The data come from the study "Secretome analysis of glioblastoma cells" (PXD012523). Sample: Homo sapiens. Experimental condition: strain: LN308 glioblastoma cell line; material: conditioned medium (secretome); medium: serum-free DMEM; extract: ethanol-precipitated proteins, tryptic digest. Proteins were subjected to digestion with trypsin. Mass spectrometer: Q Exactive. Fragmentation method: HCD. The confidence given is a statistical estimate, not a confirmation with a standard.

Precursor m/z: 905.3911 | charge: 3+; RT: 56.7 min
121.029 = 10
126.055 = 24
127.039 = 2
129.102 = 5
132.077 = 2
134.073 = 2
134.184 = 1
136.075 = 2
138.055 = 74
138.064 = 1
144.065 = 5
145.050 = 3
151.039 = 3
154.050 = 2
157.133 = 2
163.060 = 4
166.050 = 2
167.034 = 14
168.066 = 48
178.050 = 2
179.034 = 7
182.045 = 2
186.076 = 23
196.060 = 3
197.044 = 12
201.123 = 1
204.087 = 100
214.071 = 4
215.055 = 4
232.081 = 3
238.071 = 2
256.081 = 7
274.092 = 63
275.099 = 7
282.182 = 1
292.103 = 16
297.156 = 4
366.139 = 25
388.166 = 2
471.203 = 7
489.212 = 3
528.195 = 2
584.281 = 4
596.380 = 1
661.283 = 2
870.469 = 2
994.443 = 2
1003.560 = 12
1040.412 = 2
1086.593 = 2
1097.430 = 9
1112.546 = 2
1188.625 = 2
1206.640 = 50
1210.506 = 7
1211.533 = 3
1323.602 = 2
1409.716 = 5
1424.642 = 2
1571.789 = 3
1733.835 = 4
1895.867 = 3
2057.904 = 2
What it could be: none found